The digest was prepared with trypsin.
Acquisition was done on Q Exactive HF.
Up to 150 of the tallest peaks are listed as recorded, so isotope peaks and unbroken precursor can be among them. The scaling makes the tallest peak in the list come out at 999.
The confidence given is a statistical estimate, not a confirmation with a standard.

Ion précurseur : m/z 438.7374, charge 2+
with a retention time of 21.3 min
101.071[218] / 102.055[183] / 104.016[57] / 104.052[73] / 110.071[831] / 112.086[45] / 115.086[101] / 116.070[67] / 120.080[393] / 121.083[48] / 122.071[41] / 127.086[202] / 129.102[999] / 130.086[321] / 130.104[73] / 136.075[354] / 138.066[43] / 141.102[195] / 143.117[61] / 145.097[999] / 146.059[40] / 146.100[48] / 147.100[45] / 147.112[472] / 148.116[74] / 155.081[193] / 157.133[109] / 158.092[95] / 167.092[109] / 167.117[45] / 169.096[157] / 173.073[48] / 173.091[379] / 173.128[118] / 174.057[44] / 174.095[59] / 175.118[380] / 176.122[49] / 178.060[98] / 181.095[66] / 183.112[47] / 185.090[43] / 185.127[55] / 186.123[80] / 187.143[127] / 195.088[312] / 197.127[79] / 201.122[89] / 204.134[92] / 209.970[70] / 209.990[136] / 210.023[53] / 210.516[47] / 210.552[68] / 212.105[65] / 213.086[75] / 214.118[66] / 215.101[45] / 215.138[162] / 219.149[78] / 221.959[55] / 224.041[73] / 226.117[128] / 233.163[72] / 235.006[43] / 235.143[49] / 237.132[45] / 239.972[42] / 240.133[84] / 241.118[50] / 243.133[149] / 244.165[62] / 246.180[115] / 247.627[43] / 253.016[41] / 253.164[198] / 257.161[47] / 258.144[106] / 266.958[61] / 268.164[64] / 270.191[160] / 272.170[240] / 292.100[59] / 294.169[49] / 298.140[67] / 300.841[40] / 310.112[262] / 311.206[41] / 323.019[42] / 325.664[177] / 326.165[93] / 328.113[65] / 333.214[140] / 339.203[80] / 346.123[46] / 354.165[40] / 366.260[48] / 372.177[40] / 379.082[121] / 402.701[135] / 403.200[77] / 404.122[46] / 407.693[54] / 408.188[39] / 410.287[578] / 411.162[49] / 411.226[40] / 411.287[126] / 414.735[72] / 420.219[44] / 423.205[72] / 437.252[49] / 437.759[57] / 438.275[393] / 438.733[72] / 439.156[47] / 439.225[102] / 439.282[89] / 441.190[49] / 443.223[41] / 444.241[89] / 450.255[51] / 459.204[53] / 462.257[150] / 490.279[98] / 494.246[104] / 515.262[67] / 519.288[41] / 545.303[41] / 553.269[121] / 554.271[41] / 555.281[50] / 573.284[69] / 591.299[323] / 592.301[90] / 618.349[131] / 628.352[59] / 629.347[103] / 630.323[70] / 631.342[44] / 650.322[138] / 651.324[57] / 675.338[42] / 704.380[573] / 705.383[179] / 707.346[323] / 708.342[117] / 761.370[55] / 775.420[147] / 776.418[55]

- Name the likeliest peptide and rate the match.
  TALEESVK, probability 99%

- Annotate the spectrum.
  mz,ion
129.102,y1-H2O+
145.097,a2+
704.380,y6+
147.112,y1+
173.091,b2+
591.299,y5+
130.086,y1-NH3+
155.081,b2-H2O+
102.055,immonium E
705.383,y6+ iso1
462.257,y4+
775.420,y7+
333.214,y3+
246.180,y2+
592.301,y5+ iso1
444.241,y4-H2O+
148.116,y1+ iso1
130.104,y1-H2O+ iso1
573.284,y5-H2O+
328.113,internal EES-H2O
268.164,b3-H2O+
174.095,b2+ iso1
776.418,y7+ iso1
146.100,a2+ iso1
346.123,internal EES
354.165,internal LEE-H2O
372.177,internal LEE

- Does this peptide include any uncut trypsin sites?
  No.